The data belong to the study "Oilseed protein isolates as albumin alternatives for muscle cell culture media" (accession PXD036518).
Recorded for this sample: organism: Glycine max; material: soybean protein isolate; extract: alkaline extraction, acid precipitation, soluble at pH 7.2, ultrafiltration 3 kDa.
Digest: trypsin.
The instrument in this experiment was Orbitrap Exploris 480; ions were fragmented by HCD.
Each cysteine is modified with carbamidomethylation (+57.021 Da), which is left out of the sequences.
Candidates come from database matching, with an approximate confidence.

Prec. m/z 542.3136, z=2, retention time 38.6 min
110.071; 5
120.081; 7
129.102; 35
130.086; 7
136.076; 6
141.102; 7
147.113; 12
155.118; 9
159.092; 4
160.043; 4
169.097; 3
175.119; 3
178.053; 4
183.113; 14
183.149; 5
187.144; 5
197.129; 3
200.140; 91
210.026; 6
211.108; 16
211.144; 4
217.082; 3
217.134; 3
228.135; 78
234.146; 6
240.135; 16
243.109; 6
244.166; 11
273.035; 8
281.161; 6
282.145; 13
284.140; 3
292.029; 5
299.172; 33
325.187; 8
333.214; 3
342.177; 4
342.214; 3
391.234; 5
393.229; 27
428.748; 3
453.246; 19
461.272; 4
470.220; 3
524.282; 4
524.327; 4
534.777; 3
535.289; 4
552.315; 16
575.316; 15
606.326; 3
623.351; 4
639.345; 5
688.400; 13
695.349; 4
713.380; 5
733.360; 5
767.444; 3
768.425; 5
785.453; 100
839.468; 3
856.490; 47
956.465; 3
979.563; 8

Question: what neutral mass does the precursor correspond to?
Mass (neutral) 1082.613 Da, computed as (m/z − 1.00728) × 2.

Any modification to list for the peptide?
No modification to report.

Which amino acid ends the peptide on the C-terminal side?
K, that is, lysine.

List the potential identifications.
NLAPLNQVSK (prob. 90%)

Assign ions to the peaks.
785.453 y7 | 200.140 a2 | 228.135 b2 | 856.490 y8 | 129.102 y1-H2O | 299.172 b3 | 393.229 y7++ | 453.246 PLNQ internal | 552.315 PLNQV internal | 211.108 b2-NH3 | 575.316 y5 | 282.145 b3-NH3 | 688.400 y6 | 147.113 y1 | 325.187 PLN internal | 141.102 AP-CO internal | 130.086 y1-NH3 | 234.146 y2 | 243.109 NQ internal | 281.161 b3-H2O | 639.345 PLNQVS internal | 768.425 y7-NH3 | 183.149 PL-CO internal | 461.272 y4 | 211.144 PL internal | 623.351 b6 | 342.177 NQV internal | 767.444 y7-H2O | 333.214 y3 | 606.326 b6-NH3 | 839.468 y8-NH3 | 428.748 y8++ | 169.097 AP internal

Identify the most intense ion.
m/z 785.453 is identified as y7, representing the last 7 residues (PLNQVSK), charge 1+.

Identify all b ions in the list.
b2, b3 and b6.